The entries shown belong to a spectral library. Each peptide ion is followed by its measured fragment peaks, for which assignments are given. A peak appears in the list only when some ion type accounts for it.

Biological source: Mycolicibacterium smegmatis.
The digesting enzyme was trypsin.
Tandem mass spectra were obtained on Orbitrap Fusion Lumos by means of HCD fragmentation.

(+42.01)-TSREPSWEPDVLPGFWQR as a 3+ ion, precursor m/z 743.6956
    159.091 = 55 imm. W
    213.086 = 221 b2-H2O
    312.154 = 216 PDV internal
    395.702 = 179 y6++
    425.237 = 54 PDVL internal
    489.255 = 34 y3
    516.238 = 80 b4
    607.817 = 81 y10++
    693.343 = 72 y5
    700.322 = 105 b6
    790.395 = 999 y6
    858.407 = 43 a7
    886.401 = 160 b7
    903.481 = 155 y7
    987.452 = 44 a8
    988.457 = 51 a8 13C
    1002.543 = 45 y8
    1015.442 = 440 b8
    1214.625 = 135 y10
    1227.525 = 119 b10
    1326.592 = 70 b11
Probability: 0.99

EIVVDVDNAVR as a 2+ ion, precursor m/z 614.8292
    171.148 = 150 VV-CO internal
    175.118 = 146 y1
    199.143 = 89 VV internal
    215.138 = 669 a2
    225.122 = 89 b2-H2O
    243.133 = 476 b2
    314.170 = 65 VVD internal
    324.190 = 199 b3-H2O
    342.201 = 214 b3
    459.266 = 204 y4
    574.292 = 238 y5
    673.360 = 304 y6
    788.386 = 999 y7
    887.454 = 717 y8
    986.523 = 312 y9
    1036.516 = 54 b10-H2O
    1037.510 = 58 b10-NH3
Probability: 0.99